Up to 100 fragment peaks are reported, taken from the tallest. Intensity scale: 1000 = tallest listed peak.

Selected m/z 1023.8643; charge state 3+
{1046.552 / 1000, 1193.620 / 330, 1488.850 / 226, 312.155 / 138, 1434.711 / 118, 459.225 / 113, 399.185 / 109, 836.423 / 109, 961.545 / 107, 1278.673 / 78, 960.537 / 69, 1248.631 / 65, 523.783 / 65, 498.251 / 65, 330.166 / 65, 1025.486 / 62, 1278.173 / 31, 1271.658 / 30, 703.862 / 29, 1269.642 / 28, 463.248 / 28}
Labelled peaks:
- 463.248: y5
- 836.423: y8 +MEL
- 1046.552: y10 +PI
- 523.783: y10++
- 1193.620: y11 +F
- 330.166: b3 +DTI
- 1271.658: b12
- 1434.711: b13 +Y
- 312.155: b3-H2O
- 399.185: b4-H2O
- 498.251: b5-H2O
Candidate sequences: {"DTISVTGNVLRDYLTDLFPIMELGTSAK": "90%"}
Modifications: none
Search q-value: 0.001
Source protein: Isocitrate dehydrogenase [NADP] (idh, Q88FS1)
Protein positions: 538-565
Taxon: Pseudomonas putida
Observed mass: 3068.571 Da

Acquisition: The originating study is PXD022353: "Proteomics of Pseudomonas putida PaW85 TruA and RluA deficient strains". The sample originates from Pseudomonas putida KT2440. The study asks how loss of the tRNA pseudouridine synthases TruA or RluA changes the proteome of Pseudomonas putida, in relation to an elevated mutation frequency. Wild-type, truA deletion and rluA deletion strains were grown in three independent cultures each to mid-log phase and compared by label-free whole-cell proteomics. The sample: strain: PaW85 (KT2440 isogenic); material: whole cells; genotype: wild type; medium: M9 glucose + casamino acids; time: mid-log phase. Cleavage enzyme: trypsin. Instrument | LTQ Orbitrap XL.